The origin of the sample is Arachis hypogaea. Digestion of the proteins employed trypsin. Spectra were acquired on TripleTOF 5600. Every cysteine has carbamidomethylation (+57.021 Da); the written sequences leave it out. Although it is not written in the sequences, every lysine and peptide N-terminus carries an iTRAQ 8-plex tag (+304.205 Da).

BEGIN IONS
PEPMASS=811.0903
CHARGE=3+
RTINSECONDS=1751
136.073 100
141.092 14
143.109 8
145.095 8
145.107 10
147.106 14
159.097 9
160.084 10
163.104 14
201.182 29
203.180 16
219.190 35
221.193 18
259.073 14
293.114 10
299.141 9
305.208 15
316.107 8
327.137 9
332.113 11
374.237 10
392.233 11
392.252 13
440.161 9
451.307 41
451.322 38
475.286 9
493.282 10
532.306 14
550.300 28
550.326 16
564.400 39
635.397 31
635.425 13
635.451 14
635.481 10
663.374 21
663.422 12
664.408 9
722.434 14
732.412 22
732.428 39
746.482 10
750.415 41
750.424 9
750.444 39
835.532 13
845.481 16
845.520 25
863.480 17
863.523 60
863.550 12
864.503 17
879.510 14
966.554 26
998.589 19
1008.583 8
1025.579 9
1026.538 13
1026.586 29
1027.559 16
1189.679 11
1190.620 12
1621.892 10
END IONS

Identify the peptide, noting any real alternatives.
#1 STGISLYYEM[Oxidation]SDEALK (0.99)

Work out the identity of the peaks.
136.073 Y immonium, 332.113 int. SDE, 374.237 y4-17^2, 392.252 b1, 451.322 y1, 475.286 b2-18, 532.306 b3-18, 550.326 b3, 564.400 y2, 635.451 y3, 732.412 b5-18, 746.482 y4-18, 750.424 b5, 835.532 a6, 845.520 b6-18, 863.523 b6, 879.510 y5, 966.554 y6, 998.589 a7, 1008.583 b7-18, 1026.586 b7